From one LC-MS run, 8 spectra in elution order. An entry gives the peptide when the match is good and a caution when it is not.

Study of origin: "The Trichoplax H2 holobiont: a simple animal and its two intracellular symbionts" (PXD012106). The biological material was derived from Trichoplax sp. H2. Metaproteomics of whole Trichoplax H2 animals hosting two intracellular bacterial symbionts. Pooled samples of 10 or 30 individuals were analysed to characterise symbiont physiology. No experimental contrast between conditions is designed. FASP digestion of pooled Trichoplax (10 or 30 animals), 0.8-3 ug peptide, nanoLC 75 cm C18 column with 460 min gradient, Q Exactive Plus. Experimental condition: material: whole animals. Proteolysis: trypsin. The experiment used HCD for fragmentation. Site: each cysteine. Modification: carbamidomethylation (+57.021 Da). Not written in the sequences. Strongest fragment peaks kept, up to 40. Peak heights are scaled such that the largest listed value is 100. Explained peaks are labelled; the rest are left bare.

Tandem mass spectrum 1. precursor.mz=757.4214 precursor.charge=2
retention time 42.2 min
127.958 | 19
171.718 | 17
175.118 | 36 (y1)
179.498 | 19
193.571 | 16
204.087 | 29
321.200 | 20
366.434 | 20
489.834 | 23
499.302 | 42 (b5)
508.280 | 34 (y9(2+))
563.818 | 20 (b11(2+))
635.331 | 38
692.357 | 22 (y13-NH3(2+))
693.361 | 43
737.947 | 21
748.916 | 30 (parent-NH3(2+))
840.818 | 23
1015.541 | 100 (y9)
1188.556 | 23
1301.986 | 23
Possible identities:
1. LAGTRPPPQHAVNR | 0.60

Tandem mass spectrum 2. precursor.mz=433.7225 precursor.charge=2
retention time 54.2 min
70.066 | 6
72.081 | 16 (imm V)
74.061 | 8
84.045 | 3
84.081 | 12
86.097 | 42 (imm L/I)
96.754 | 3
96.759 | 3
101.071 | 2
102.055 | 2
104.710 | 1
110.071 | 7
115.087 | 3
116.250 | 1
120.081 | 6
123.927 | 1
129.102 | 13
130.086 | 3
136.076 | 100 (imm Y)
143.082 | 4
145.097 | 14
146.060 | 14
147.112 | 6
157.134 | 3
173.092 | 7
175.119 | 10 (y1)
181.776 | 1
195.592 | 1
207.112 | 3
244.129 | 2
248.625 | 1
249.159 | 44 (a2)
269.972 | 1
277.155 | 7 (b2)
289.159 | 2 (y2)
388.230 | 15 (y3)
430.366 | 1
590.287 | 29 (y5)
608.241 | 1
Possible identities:
1. YLSDVNR | 0.25

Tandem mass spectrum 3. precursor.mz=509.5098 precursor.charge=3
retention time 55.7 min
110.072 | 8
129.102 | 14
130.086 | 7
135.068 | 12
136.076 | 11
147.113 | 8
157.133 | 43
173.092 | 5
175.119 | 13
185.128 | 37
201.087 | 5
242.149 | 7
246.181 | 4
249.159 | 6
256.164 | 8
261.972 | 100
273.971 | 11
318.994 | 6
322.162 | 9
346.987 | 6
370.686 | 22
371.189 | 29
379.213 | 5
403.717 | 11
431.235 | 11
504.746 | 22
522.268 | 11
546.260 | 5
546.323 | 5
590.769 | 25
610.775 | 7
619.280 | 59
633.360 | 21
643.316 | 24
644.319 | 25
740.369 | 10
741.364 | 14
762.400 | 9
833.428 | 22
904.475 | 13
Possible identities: none found

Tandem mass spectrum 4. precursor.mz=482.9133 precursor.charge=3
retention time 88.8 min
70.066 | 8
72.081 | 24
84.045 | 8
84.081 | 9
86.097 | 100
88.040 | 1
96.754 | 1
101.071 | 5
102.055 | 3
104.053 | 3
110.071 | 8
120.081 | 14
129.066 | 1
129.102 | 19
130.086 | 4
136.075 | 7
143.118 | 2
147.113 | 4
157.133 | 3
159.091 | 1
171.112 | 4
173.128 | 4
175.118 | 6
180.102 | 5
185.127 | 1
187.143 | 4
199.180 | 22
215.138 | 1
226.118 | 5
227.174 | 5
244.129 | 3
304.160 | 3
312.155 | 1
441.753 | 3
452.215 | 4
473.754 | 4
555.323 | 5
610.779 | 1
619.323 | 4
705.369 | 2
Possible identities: not identified

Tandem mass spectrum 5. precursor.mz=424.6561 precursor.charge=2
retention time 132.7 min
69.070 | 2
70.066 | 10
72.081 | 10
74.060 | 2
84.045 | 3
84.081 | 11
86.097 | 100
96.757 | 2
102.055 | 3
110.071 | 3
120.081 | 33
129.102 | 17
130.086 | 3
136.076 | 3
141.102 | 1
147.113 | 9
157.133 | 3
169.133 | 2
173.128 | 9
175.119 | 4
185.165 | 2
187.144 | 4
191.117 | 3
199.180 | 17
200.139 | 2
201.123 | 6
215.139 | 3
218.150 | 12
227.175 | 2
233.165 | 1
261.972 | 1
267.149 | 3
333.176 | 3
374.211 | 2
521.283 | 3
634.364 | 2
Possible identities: not identified

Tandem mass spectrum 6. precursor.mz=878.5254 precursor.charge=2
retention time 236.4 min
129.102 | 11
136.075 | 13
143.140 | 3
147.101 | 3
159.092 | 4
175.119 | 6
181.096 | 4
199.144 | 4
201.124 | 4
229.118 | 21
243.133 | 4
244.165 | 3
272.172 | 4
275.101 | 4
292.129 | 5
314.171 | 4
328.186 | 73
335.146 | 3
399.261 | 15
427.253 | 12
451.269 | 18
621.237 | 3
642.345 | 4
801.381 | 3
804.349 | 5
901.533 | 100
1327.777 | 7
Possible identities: none found

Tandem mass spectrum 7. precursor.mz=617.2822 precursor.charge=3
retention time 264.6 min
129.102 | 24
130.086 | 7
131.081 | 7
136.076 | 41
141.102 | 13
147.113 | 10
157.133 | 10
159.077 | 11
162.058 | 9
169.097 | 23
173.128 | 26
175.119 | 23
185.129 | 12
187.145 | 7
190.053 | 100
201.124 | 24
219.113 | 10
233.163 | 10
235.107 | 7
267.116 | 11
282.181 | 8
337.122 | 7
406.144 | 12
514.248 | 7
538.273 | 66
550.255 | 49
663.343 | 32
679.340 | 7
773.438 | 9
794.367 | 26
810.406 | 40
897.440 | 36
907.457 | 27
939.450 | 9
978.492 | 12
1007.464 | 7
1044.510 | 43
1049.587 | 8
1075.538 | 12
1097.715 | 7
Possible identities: unidentified

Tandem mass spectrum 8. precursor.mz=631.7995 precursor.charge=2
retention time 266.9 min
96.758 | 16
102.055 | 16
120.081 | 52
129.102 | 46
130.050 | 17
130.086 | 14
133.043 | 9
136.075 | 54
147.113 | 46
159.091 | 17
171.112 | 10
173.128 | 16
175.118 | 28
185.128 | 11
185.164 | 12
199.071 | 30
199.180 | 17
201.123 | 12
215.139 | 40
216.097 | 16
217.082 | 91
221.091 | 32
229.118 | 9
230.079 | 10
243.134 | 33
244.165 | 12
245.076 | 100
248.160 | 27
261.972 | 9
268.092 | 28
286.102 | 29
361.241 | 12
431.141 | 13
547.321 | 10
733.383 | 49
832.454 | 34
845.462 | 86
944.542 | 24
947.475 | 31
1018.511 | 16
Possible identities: unassigned